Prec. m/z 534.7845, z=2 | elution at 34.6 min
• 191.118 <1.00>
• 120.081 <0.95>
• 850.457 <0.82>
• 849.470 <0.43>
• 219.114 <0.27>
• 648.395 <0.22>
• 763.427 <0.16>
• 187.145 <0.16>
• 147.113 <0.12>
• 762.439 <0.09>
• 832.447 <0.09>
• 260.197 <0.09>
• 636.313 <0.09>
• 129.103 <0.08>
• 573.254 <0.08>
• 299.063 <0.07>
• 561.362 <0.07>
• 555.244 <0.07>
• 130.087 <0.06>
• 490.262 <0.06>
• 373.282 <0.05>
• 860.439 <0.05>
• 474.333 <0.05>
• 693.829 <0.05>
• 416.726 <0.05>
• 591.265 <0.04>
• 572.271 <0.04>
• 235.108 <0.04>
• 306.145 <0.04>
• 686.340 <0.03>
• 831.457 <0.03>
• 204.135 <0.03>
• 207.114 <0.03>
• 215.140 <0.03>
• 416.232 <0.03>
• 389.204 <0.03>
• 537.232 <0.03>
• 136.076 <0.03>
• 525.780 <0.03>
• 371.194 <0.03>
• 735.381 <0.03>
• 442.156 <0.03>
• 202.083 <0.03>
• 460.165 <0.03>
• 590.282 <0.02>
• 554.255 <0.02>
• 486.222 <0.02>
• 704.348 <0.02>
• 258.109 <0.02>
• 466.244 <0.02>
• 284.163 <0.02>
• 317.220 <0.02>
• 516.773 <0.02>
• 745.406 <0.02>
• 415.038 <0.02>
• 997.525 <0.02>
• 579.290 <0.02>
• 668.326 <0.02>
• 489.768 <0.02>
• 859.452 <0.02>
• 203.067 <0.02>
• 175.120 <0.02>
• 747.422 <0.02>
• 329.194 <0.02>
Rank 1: AFSN[Deamidated]SSTLIK [99%]
Modified residues: deamidation on N4
Elemental formula: C47H77N11O17
Monoisotopic mass: 1067.5499 Da
Mass error: +4.3 ppm
Cleavages seen: 9 of 9
Taxon: Homo sapiens
Order not fixed by the main ion series: none
Assignments: imm. F at 120.081; y1-H2O at 129.103; y1-NH3 at 130.087; y1 at 147.113; internal TL-CO at 187.145; a2 at 191.118; internal SN[Deamidated] at 203.067; internal FS-CO at 207.114; internal TL at 215.140; b2 at 219.114; internal FS at 235.108; y2 at 260.197; b3 at 306.145; y3 at 373.282; internal SSTL at 389.204; y8-H2O²⁺ at 416.726; y4 at 474.333; y9-H2O²⁺ at 490.262; p-H2O²⁺ at 525.780; y5 at 561.362; y6 at 648.395; y7-H2O at 745.406; y7 at 763.427; y8-H2O at 832.447; y8 at 850.457; y9 at 997.525

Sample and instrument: The sample under study is from Homo sapiens. Peptides were produced with trypsin as the protease. Method used for fragmentation: HCD.